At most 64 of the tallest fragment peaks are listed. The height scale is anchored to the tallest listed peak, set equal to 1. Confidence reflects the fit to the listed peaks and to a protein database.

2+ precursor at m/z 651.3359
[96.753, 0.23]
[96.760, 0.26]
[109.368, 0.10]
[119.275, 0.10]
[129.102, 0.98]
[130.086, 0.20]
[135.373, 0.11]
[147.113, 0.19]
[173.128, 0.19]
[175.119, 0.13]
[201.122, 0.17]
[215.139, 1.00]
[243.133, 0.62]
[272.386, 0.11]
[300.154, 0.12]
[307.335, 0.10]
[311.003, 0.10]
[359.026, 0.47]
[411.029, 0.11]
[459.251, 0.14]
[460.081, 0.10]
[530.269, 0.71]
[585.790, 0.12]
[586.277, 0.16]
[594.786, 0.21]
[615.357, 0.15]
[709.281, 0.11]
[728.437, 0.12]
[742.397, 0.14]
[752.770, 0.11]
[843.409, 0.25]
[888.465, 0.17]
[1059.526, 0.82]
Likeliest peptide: IEGNC[+57.0215]IRPTNK
Chance of being right: 99%
Modified residues: carbamidomethylation on C5 | Elemental formula: C53H92N18O18S | Monoisotopic mass: 1300.6558 Da | Cleavages seen: 8 of 10 | Order not fixed by the main ion series: P8-N10
Fragment matches:
215.139: a2
129.102: y1-H2O
1059.526: y9
530.269: y9++
243.133: b2
843.409: b7
594.786: y10++
130.086: y1-NH3
147.113: y1
888.465: y7
586.277: y10-NH3++
615.357: y5
459.251: y4
585.790: y10-H2O++
728.437: y6
300.154: b3

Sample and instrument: Origin (species): Trichoplax sp. H2. Conditions of this sample: material: whole animals. The sample was digested using trypsin. Spectra were acquired by HCD fragmentation; the instrument was Q Exactive.